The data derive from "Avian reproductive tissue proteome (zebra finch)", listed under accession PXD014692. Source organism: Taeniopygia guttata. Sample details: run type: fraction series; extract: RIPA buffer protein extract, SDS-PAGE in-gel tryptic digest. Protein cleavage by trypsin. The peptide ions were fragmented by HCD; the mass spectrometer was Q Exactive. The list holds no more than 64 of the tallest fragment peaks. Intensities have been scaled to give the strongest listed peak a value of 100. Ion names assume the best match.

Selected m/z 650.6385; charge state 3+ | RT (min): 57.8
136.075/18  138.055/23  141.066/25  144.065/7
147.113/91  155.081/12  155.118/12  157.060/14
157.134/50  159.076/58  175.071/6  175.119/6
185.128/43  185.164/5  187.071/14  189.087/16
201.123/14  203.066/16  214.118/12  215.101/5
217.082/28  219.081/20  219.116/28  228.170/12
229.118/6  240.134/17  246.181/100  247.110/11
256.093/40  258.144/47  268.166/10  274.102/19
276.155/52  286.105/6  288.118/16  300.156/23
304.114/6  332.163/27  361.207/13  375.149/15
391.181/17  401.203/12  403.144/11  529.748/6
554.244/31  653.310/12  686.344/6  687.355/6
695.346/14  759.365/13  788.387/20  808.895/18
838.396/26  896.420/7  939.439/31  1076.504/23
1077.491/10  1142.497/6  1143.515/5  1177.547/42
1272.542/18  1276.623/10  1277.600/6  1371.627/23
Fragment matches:
- y1, 147.113
- y2, 276.155
- y3, 391.181
- y4, 554.244
- y5, 653.310
- y7, 838.396
- y8, 939.439
- y9, 1076.504
- y10, 1177.547
- y11, 1276.623
- y12^2, 695.346
- y14^2, 788.387
- y16^2, 896.420
- b2, 159.076
- b3, 274.102
- b4, 375.149
- y2-H2O, 258.144
- y9-H2O^2, 529.748
- y12-H2O^2, 686.344
- b2-H2O, 141.066
- b3-H2O, 256.093
- internal SD-CO, 175.071
- internal GE, 187.071
- internal DT-CO, 189.087
- internal VT, 201.123
- internal SD, 203.066
- internal DT, 217.082
- internal SDT-H2O, 286.105
- internal TGE, 288.118
- internal GEL, 300.156
- internal SDT, 304.114
- internal TGEL, 401.203
- internal DTGE, 403.144
- Imm-Y, 136.075
Candidate: ASDTGELVTHTGQVYDEK
Chance of being right: 99%
Modifications: none; Chemical formula: C82H128N22O33; Calculated monoisotopic mass: 1948.9014 Da; Precursor mass error: -4.0 ppm; Bonds covered: 14 of 17